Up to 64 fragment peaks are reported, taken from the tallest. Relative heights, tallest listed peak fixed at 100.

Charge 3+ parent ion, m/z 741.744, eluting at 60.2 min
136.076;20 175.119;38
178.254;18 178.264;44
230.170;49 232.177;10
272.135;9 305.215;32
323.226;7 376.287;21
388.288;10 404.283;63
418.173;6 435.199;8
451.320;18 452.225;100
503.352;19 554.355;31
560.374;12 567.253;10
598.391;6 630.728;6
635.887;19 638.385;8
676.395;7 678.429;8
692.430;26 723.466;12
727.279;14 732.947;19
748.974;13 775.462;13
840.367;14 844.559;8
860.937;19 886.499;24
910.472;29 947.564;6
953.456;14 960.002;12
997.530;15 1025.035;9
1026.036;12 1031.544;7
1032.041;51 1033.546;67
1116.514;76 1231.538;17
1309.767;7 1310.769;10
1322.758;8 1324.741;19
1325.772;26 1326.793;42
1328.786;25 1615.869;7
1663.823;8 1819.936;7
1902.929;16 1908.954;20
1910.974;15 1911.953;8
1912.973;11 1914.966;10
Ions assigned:
175.119,y1
452.225,y3
567.253,y4
727.279,y5
840.367,y6
953.456,y7
1116.514,y8
1231.538,y9
860.937,y11^2
1819.936,y12
910.472,y12^2
404.283,b1
503.352,b2
560.374,b3
554.355,b5^2
635.887,b6^2
692.430,b7^2
748.974,b8^2
886.499,b10^2
272.135,y2-17
435.199,y3-17
376.287,a1
136.076,immonium Y
305.215,cleaved tag
Peptide matches:
1. [TMTpro]-VVGK[TMTpro]DYLLC[Carbamidomethyl]DYNR (prob. 99%)
PTMs: a TMTpro tag on the N-terminus, a TMTpro tag on K4 and carbamidomethylation on C9
Molecular formula: C87[13C]14H161N21[15N]4O28S
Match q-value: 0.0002
Precursor neutral mass: 2222.210 Da

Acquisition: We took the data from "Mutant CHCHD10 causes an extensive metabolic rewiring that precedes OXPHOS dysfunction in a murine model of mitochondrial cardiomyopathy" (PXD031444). The analysed material came from Mus musculus. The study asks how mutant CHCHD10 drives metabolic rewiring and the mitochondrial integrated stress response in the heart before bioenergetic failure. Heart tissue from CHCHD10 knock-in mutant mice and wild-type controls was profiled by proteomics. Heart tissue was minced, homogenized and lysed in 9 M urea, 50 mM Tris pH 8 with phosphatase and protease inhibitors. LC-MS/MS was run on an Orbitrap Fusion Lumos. The sample: material: heart. The peptides result from digestion with trypsin. Data were collected with HCD fragmentation on Orbitrap Fusion Lumos.